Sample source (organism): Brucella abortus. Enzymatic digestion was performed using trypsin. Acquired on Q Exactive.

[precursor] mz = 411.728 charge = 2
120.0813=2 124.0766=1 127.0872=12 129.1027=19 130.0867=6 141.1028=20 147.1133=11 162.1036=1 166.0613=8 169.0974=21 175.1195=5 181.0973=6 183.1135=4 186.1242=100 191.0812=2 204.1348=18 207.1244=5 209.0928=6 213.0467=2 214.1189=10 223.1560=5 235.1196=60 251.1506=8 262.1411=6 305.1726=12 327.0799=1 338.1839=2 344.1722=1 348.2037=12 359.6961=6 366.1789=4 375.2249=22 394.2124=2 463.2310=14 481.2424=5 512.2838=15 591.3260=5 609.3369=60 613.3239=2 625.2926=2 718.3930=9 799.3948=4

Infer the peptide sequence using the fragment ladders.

A precursor at m/z 411.728 with charge 2+ means a neutral mass of 821.441 Da.

y series (read from the C-terminus; start 19.018, water plus a proton):
y1 147.1133: +128.0955 = K
y2 262.1411: +115.0278 = D
y3 375.2249: +113.0838 = L/I
y4 512.2838: +137.0589 = H
y5 609.3369: +97.0531 = P
MH+ minus the last y ion: 213.11 = perhaps G + R, or N + V (order unknown)

Together the steps give <213.11>PHLDK, with each open stretch written as its mass. Read L as L or I.

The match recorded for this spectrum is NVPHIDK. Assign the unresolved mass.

NV weighs 213.111, for the gap of 213.11.
The whole peptide comes to 821.440 Da, against 821.441 measured.

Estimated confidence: 0.99
Matched peaks: 129.1027 is y1-H2O, 130.0867 is y1-NH3, 147.1133 is y1, 186.1242 is a2, 207.1244 is internal PH-CO, 214.1189 is b2, 223.1560 is internal HI-CO, 235.1196 is internal PH, 251.1506 is internal HI, 262.1411 is y2, 305.1726 is y5++, 348.2037 is internal PHI, 366.1789 is internal HID, 375.2249 is y3, 463.2310 is internal PHID, 512.2838 is y4, 591.3260 is y5-H2O, 609.3369 is y5